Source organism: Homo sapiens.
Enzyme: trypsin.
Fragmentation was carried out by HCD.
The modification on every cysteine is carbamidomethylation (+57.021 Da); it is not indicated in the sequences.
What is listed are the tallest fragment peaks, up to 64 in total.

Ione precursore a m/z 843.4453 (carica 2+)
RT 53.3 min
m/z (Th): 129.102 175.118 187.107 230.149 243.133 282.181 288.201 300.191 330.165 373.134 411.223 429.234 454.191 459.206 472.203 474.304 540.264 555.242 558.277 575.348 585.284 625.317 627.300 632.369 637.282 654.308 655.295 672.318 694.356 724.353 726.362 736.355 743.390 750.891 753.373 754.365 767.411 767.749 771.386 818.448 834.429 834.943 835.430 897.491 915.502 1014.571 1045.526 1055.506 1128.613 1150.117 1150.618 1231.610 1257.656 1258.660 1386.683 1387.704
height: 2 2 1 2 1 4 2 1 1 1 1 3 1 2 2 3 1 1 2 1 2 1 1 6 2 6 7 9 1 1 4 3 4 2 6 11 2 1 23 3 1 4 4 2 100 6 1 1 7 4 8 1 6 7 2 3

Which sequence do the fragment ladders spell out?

The precursor's neutral mass is 1684.876 Da, given m/z 843.4453 and charge 2+.

The y ions, taken from the C-terminus, build up from water plus a proton (19.018):
y1 175.118: +156.100 = R
y2 288.201: +113.083 = L/I
y4 474.304: +186.103 = a gap (could be S + V, in either order)
y5 575.348: +101.044 = T
y6 632.369: +57.021 = G
y7 818.448: +186.079 = W
y8 915.502: +97.054 = P
y9 1014.571: +99.069 = V
y10 1128.613: +114.042 = N
y11 1257.656: +129.043 = E
Between the last y ion and the whole peptide (MH+): 428.23 = an unassigned stretch

The b ladder begins at 1.007 (a proton) and is read from the N-terminus:
b2 187.107: +186.100 = a gap (could be S + V, in either order)
b3 300.191: +113.084 = L/I
b4 429.234: +129.043 = maybe E
b5 558.277: +129.043 = E
b6 672.318: +114.041 = N
b7 771.386: +99.068 = V

These singly charged ions give only part of the sequence: [gap 186.100]L[gap 129.043]ENVPWGT[gap 186.103]LR. I and L are not distinguished.

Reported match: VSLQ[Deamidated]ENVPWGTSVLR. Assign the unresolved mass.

186.100 Da is VS, whose residues add up to 186.100.
129.043 Da is Q[Deamidated], whose residues add up to 129.043.
186.103 Da is SV, whose residues add up to 186.100.
Whole peptide: calculated 1684.878 Da, measured 1684.876.

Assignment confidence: 0.99
Peak labels: 175.118 y(1); 187.107 b(2); 243.133 int. LQ[Deamidated]; 282.181 b(3)-H2O; 288.201 y(2); 300.191 b(3); 330.165 int. SLQ[Deamidated]; 373.134 int. Q[Deamidated]EN; 411.223 b(4)-H2O; 429.234 b(4); 459.206 int. SLQ[Deamidated]E; 472.203 int. Q[Deamidated]ENV; 474.304 y(4); 540.264 b(5)-H2O; 558.277 b(5); 575.348 y(5); 632.369 y(6); 654.308 b(6)-H2O; 655.295 b(6)-NH3; 672.318 b(6); 743.390 a(7); 753.373 b(7)-H2O; 754.365 b(7)-NH3; 771.386 b(7); 818.448 y(7); 897.491 y(8)-H2O; 915.502 y(8); 1014.571 y(9); 1128.613 y(10); 1257.656 y(11); 1258.660 y(11) 13C